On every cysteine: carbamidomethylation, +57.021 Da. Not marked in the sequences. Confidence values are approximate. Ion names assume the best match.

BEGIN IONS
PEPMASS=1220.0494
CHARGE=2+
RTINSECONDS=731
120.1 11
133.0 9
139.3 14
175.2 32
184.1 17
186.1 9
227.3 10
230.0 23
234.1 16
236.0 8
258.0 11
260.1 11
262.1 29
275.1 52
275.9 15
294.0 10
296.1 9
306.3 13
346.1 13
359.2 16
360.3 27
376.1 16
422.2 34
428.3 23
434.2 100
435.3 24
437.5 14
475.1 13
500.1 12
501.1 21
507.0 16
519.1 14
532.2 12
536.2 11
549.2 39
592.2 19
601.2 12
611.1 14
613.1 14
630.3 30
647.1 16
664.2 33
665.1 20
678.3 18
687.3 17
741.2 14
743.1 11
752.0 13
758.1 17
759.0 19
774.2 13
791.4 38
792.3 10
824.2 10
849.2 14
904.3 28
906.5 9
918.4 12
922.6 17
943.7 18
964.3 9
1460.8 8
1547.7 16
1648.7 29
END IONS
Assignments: 175.2: y1 +R, 306.3: y2 +M, 434.2: y3 +Q, 549.2: y4 +D, 678.3: y5 +E, 791.4: y6 +L, 904.3: y7 +L, 275.1: b2 +CN, 422.2: b3 +F, 536.2: b4 +N, 664.2: b5 +Q, 792.3: b6 +Q, 1648.7: b14, 532.2: y4-NH3, 258.0: b2-NH3, 519.1: b4-NH3, 647.1: b5-NH3, 133.0: a1, 120.1: F immonium, 435.3: y3 iso1
Proposed peptide: CNFNQQTSPSEELLLEDQMR, 0.99
Modified residues: only the fixed ones
Elemental formula: C100H159N29O38S2
Monoisotopic mass: 2438.0842 Da
Backbone bonds with an ion: 12 of 19
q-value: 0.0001
Order not fixed by the main ion series: C1-N2, T7-L13

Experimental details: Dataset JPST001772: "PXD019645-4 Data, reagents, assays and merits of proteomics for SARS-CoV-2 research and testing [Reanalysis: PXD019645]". The protease here was trypsin. Run on Orbitrap Fusion Lumos. MS2 resolution: low (0.5 m/z tolerance).